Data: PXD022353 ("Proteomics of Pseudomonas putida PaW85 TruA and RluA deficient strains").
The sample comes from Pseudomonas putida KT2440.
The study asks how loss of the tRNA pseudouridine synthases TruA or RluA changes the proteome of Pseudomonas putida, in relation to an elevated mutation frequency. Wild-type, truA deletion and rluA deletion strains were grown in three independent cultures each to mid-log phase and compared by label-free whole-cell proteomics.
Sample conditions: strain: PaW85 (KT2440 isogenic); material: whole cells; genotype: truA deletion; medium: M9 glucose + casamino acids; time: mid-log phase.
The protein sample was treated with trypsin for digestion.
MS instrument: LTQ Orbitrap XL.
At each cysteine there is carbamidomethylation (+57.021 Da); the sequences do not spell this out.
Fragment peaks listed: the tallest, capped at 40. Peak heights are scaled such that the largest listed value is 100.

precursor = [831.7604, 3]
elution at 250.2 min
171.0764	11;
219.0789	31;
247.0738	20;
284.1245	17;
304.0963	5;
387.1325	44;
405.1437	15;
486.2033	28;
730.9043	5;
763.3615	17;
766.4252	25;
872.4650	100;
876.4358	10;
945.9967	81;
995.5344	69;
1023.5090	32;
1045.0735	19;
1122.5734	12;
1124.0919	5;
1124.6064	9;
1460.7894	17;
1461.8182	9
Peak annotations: y(7) 763.3615 | y(8) +L 876.4358 | y(9) +F 1023.5090 | y(10) +V 1122.5734 | y(13) +PLK 1460.7894 | y(13)^2+ 730.9043 | y(14)^2+ +A 766.4252 | y(16)^2+ +PD 872.4650 | y(17)^2+ +F 945.9967 | y(19)^2+ +VV 1045.0735 | y(21)^2+ +GT 1124.0919 | b(2) +DM 247.0738 | b(3) +G 304.0963 | b(4) +T 405.1437 | b(19)^2+ 995.5344 | b(4)-18 387.1325 | b(5)-18 486.2033 | a(2) 219.0789 | PDA internal 284.1245
Proposed sequence: DMGTVVFPDAPLKVFLTASAEER
Estimated probability: 99%
Competing matches: none
Molecular formula: C112H177N27O35S
Monoisotopic mass: 2492.2621 Da
Error: -1.1 ppm
Species: Pseudomonas putida
Measured neutral mass: 2492.259 Da
Order taken from the database: D1-M2, P8-D9, P11-K13, T17-S19, A20-R23